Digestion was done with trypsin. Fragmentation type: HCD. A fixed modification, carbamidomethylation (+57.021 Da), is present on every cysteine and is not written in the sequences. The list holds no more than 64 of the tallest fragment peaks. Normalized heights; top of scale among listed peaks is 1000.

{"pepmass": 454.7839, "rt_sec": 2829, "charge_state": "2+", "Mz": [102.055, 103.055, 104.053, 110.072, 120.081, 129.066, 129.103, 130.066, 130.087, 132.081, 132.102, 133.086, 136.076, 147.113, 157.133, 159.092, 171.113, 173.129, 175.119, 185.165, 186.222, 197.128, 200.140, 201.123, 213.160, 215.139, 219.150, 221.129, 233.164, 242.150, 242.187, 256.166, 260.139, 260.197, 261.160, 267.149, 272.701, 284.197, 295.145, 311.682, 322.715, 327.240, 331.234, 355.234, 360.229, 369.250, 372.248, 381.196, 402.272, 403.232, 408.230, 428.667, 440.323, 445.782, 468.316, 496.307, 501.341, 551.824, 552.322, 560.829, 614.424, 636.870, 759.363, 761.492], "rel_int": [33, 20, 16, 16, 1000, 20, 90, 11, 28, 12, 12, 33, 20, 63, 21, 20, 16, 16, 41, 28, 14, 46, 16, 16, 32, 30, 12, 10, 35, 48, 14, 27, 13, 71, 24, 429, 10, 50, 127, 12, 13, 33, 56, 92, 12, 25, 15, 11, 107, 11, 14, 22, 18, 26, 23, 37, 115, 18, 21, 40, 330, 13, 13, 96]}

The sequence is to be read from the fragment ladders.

Precursor m/z 454.7839, charge 2+, neutral mass 907.553 Da.

y series, reading in from the C-terminus, initial value water plus a proton (19.018):
y1 147.113: +128.095 = K
y2 260.197: +113.084 = L/I
y3 331.234: +71.037 = A
y4 402.272: +71.038 = A
y5 501.341: +99.069 = V
y6 614.424: +113.083 = L/I
y7 761.492: +147.068 = F
Remaining mass between the last y ion and MH+: 147.07 = F

With a proton (1.007) as the starting point, the b ladder from the N-terminus reads:
b2 295.145: +294.138 = possibly F + F
b3 408.230: +113.085 = L/I

Result: FFLVAALK, 907.553 Da (calculated). The steps do not tell L from I, so the letters chosen there are not shown by the ladders.

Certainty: very high, 99%
Fragment ions: 120.081 = imm F, 267.149 = a2, 614.424 = y6, 295.145 = b2, 501.341 = y5, 402.272 = y4, 761.492 = y7, 355.234 = internal LVAA, 129.103 = y1-H2O, 260.197 = y2, 147.113 = y1, 331.234 = y3, 284.197 = internal LVA, 242.150 = internal VAA, 233.164 = internal FL-CO, 213.160 = internal LV, 130.087 = y1-NH3, 185.165 = internal LV-CO, 256.166 = internal AAL, 445.782 = prec-H2O^2, 261.160 = internal FL, 171.113 = internal VA, 408.230 = b3, 242.187 = y2-H2O, 360.229 = internal FLV